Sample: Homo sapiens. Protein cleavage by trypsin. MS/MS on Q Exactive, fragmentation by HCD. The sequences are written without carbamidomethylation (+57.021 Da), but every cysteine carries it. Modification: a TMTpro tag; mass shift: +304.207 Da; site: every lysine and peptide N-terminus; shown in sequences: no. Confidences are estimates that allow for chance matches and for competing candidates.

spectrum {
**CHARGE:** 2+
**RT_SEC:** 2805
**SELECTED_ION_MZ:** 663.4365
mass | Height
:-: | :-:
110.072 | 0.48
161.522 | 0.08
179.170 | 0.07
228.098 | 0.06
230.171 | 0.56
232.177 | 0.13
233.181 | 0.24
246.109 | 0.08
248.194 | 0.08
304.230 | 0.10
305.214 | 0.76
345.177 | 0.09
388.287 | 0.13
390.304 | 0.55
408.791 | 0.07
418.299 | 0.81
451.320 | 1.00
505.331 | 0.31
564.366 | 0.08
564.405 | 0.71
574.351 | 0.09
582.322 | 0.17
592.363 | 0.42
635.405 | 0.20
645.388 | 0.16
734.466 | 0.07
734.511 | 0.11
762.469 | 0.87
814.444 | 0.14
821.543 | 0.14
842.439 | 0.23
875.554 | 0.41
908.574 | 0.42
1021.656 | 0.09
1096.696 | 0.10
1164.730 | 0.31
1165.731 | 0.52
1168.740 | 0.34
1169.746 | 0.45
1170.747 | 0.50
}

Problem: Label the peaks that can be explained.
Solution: 451.320 = y1 +K | 564.405 = y2 +L | 734.511 = y4 +AV | 821.543 = y5 +S | 908.574 = y6 +S | 418.299 = b1 +I | 505.331 = b2 +S | 592.363 = b3 +S | 762.469 = b5 +AV | 875.554 = b6 +L | 574.351 = b3-H2O | 645.388 = b4-H2O | 390.304 = a1 | 564.366 = a3 | 228.098 = internal SSA-H2O | 246.109 = internal SSA | 345.177 = internal SSAV | 305.214 = tag ion

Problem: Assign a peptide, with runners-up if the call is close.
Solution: ISSAVLK (prob. 95%)

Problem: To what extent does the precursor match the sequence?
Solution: A theoretical m/z of 663.4360 puts the error at +0.7 ppm.